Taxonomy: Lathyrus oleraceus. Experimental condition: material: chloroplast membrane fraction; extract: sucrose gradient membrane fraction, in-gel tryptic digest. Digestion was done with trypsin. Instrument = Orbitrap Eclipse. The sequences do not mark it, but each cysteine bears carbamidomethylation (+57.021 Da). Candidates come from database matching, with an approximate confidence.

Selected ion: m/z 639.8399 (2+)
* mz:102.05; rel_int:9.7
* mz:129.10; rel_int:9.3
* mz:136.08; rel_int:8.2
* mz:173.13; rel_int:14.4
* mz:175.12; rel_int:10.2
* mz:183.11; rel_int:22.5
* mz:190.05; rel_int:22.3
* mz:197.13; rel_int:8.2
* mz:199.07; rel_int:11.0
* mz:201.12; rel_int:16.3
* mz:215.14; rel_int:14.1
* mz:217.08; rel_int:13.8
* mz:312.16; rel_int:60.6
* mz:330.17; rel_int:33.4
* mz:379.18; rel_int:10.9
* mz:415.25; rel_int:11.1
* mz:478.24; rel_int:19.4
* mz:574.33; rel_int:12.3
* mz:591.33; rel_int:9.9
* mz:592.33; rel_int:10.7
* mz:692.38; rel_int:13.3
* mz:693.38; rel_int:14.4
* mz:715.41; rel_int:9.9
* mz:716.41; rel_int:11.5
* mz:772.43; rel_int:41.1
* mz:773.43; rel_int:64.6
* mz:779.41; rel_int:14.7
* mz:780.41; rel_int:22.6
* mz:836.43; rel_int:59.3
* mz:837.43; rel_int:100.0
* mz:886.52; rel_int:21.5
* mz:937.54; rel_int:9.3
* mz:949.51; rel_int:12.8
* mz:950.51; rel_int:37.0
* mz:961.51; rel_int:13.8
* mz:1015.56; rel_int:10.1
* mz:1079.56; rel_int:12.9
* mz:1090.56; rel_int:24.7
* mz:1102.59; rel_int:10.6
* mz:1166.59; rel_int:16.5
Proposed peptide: ISEIGSTIVM(ox)GR [confident]
Mods: oxidation on M10; Chemical formula: C53H95N15O19S; Monoisotopic mass: 1277.6649 Da; Explained intensity: 42%; Backbone bonds with an ion: 9 of 11; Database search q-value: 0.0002; Protein match: Myb-like domain-containing protein (KIW84_054049, A0A9D5AGZ2); Residues: 421-432; Stretches of unproven order: I1-S2, M10-G11
Peak annotations:
m/z 312.16: b3-H2O
m/z 836.43: y8
m/z 772.43: y8-CH4SO
m/z 330.17: b3
m/z 183.11: b2-H2O
m/z 478.24: y4
m/z 201.12: b2
m/z 779.41: y7
m/z 173.13: a2
m/z 692.38: y6
m/z 949.51: y9
m/z 379.18: y3
m/z 175.12: y1
m/z 591.33: y5
m/z 715.41: y7-CH4SO
m/z 102.05: imm. E